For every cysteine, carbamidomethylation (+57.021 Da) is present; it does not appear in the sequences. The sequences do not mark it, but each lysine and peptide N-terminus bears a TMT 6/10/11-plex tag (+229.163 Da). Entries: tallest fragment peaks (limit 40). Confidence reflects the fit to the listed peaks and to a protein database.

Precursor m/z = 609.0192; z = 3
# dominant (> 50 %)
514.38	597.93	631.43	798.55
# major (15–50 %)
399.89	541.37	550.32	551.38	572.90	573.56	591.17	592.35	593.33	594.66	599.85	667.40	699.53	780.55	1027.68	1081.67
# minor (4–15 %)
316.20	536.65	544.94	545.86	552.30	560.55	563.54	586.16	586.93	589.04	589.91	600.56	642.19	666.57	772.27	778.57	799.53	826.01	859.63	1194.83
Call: NLLEVPADLPPYVR
Estimated confidence: 0.90
Molecular formula: C82[13C]4H138N19[15N]O23 | Theoretical neutral mass: 1824.0348 Da | Cleavages seen: 6 of 13 | From protein: Trophoblast glycoprotein (Tpbg, Q9Z0L0) | Species: Mus musculus | Observed mass: 1824.036 Da | Stretches of unproven order: N1-E4, P6-A7, P10-V13
Fragment ions:
| m/z | ion |
|---|---|
| 316.20 | y5(2+) or a1 |
| 514.38 | y9(2+) |
| 541.37 | b8(2+) |
| 589.04 | b9-H2O(2+) |
| 597.93 | b9(2+) |
| 631.43 | y5 |
| 699.53 | b4 |
| 780.55 | b5-H2O |
| 798.55 | b5 |
| 799.53 | b5 13C |
| 826.01 | b13(2+) |
| 859.63 | y7 |
| 1027.68 | y9 |
| 1081.67 | b8 |
| 1194.83 | b9 |

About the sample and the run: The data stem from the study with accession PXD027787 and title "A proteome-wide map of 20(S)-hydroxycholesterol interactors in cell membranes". The sample material stems from Mus musculus. Digestion protease: trypsin. Frag. method: CID. Fragment m/z values are accurate only to about 0.5.